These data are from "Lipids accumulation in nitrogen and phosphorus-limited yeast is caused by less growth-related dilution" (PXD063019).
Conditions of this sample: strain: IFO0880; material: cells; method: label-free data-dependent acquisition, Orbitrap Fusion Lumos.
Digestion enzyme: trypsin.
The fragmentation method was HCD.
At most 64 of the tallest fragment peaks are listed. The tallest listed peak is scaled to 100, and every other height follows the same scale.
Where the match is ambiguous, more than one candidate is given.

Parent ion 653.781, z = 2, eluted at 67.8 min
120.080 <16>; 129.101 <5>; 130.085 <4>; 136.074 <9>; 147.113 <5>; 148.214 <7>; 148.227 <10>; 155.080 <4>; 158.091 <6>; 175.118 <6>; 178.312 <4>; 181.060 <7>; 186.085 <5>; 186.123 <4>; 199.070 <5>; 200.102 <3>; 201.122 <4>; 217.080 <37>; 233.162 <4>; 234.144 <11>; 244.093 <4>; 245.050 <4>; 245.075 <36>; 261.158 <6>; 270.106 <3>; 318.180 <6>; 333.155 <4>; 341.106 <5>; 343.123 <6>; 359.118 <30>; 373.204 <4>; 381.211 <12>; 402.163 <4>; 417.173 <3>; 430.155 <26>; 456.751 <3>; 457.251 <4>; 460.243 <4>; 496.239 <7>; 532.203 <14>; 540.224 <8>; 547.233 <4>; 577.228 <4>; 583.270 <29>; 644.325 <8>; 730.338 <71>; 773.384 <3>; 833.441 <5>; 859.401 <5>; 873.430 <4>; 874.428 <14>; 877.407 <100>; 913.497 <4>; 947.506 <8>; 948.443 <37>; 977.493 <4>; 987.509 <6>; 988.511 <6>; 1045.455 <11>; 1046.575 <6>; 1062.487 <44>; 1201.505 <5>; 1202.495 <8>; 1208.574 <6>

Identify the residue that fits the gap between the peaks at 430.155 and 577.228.
The gap equals 147.073 and corresponds to phenylalanine (F), which has a residue mass of 147.068.

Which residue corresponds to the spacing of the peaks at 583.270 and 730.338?
The spacing comes out at 147.068. That corresponds to phenylalanine (F), residue mass 147.068.

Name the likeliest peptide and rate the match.
DENAFFSDFSK
Certainty: 99%

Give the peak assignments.
F immonium at 120.080, y1-H2O at 129.101, y1-NH3 at 130.085, y1 at 147.113, internal-NA-CO at 158.091, internal-NA at 186.085, a2 at 217.080, y2 at 234.144, internal-EN at 244.093, b2 at 245.075, internal-NAF at 333.155, b3-H2O at 341.106, b3 at 359.118, y3 at 381.211, a4 at 402.163, b4 at 430.155, y4 at 496.239, b5 at 577.228, y5 at 583.270, y6 at 730.338, y7-H2O at 859.401, y7 at 877.407, y8 at 948.443, y9-NH3 at 1045.455, y9 at 1062.487

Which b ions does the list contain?
b2, b3, b4 and b5.